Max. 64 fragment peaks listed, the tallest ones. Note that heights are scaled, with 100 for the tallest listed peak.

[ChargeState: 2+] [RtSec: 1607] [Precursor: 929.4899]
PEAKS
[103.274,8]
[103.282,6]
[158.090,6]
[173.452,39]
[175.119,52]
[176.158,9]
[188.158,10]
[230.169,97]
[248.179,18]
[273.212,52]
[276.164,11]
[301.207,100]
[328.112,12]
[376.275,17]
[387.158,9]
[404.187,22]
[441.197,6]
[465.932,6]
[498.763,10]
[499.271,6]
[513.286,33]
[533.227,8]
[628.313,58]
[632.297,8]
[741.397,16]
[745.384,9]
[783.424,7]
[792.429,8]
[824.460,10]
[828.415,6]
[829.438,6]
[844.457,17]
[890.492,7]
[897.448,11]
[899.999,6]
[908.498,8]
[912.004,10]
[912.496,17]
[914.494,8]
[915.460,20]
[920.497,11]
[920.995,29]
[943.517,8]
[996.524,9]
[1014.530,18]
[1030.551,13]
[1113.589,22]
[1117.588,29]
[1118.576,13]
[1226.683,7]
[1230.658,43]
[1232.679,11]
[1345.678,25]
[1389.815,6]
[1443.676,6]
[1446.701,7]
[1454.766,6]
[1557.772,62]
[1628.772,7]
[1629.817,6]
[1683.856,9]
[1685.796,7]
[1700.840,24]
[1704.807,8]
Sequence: (tmt)-APDDISSVVLVENDR
Chance of being right: 0.99
Modifications: a TMT 6/10/11-plex tag on the N-terminus | Elemental formula: C76[13C]4H133N20[15N]O29 | Intensity explained: 69% | Precursor neutral mass: 1856.965 Da | Order not fixed by the main ion series: P2-D3, N13-D14
Fragment assignments: b1 = 301.21; tag ion = 230.17; y14 = 1557.77; b4 = 628.31; y1 = 175.12; a1 = 273.21; y11 = 1230.66; b3 = 513.29; y10 = 1117.59; y12 = 1345.68; b9 = 1113.59; y3 = 404.19; b7 = 915.46; b8 = 1014.53; y7 = 844.46; b5 = 741.40; y9 = 1030.55; internal-PDD = 328.11; parent-H2O^2+ = 920.50; b7-H2O = 897.45; b8-H2O = 996.52; b14 = 1683.86; y3-NH3 = 387.16; y6 = 745.38; y4 = 533.23; y5 = 632.30; y8 = 943.52; b10 = 1226.68; y1-NH3 = 158.09; y13-NH3 = 1443.68; internal-PDDI = 441.20

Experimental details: The sample is from Arabidopsis thaliana. Experimental condition: material: seedling. Digested with trypsin. The mass spectrometer used was Q Exactive, with HCD as the fragmentation method.